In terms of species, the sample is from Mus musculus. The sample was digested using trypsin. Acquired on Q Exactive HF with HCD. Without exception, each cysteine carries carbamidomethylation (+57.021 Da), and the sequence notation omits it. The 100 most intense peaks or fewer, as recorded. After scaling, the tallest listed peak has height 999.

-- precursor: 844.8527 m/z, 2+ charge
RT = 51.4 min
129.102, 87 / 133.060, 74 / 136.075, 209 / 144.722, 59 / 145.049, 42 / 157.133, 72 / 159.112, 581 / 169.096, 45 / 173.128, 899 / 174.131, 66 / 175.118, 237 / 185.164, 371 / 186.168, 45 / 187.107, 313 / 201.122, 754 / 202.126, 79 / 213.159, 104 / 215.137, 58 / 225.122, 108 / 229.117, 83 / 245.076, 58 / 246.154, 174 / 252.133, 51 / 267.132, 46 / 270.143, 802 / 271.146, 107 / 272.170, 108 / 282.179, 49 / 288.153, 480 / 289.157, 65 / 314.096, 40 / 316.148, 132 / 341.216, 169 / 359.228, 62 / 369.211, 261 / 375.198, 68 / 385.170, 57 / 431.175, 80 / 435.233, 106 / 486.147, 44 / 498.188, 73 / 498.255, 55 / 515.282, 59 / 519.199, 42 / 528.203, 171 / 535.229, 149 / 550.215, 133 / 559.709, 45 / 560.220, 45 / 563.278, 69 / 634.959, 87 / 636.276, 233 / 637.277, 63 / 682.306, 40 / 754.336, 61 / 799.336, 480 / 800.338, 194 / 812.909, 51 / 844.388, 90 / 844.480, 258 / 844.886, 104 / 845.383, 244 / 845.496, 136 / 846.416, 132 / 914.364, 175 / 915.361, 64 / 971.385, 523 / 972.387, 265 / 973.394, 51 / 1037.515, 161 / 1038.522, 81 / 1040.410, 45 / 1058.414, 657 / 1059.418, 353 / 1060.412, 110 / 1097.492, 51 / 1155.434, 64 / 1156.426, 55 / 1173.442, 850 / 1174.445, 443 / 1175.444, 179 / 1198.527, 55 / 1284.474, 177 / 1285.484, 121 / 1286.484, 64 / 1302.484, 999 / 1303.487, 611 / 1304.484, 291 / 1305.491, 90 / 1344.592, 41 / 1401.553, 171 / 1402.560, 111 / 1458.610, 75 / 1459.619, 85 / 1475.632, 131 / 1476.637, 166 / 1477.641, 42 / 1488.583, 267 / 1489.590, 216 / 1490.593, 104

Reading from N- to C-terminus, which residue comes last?
Arginine (R).

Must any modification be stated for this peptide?
No, nothing to report.

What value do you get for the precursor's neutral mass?
1687.691 Da = 2 × (m/z − 1.00728).

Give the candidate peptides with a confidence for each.
SLSVEDSGDYTCEAR 0.99

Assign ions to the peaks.
175.118 [y1], 246.154 [y2], 375.198 [y3], 535.229 [y4], 636.276 [y5], 799.336 [y6], 914.364 [y7], 971.385 [y8], 1058.414 [y9], 1173.442 [y10], 1302.484 [y11], 1401.553 [y12], 1488.583 [y13], 201.122 [b2], 288.153 [b3], 1040.410 [y9-H2O], 1155.434 [y10-H2O], 1284.474 [y11-H2O], 270.143 [b3-H2O], 369.211 [b4-H2O], 498.255 [b5-H2O], 173.128 [a2], 159.112 [internal-SV-CO], 169.096 [internal-SV-H2O], 187.107 [internal-SV], 229.117 [internal-VE], 245.076 [internal-ED], 316.148 [internal-SVE], 431.175 [internal-SVED], 136.075 [immonium Y], 174.131 [a2 isotope], 202.126 [b2 isotope], 271.146 [b3-H2O isotope], 289.157 [b3 isotope], 637.277 [y5 isotope], 800.338 [y6 isotope], 915.361 [y7 isotope], 972.387 [y8 isotope], 973.394 [y8 2nd isotope], 1059.418 [y9 isotope], 1174.445 [y10 isotope], 1175.444 [y10 2nd isotope], 1285.484 [y11-H2O isotope], 1286.484 [y11-H2O 2nd isotope], 1303.487 [y11 isotope], 1304.484 [y11 2nd isotope], 1305.491 [y11 3rd isotope], 1402.560 [y12 isotope], 1489.590 [y13 isotope], 1490.593 [y13 2nd isotope]